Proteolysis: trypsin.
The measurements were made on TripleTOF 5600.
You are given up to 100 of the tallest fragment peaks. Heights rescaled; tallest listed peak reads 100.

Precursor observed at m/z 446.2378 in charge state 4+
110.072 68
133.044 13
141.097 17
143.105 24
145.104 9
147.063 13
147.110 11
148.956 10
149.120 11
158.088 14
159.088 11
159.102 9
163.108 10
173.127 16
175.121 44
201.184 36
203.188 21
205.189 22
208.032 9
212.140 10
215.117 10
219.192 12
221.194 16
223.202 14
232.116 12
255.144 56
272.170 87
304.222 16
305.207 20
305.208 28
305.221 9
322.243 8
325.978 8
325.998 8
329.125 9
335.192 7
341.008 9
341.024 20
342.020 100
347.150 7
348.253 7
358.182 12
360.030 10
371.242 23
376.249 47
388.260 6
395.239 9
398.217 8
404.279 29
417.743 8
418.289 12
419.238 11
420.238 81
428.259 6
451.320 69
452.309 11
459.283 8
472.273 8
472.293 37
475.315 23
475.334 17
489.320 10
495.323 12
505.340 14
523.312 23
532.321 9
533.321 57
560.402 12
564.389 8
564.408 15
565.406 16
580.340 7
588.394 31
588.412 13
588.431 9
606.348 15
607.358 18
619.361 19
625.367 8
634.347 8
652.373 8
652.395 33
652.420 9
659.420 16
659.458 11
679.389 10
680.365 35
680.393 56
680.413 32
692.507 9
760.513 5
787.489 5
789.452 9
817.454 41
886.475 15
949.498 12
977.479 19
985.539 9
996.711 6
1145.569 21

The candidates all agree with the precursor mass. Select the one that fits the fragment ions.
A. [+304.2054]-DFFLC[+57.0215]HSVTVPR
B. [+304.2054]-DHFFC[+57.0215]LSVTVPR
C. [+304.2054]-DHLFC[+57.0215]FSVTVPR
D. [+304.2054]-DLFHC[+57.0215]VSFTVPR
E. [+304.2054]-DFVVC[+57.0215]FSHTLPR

Answer: D
Matches among the b and y ions: 5 for A, 5 for B, 7 for C, 10 for D and 3 for E.

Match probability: 0.99
Matched peaks:
| m/z | ion |
|---|---|
| 175.121 | y1 +R |
| 272.170 | y2 +P |
| 371.242 | y3 +V |
| 472.293 | y4 +T |
| 619.361 | y5 +F |
| 420.238 | b1 +[+304.2054]-D |
| 533.321 | b2 +L |
| 680.393 | b3 +F |
| 817.454 | b4 +H |
| 977.479 | b5 +C[+57.0215] |
| 255.144 | y2-NH3 |
| 1145.569 | b7-H2O |
| 652.395 | a3 |
| 398.217 | internal LFH |
| 110.072 | imm H |
| 133.044 | imm C(cam) |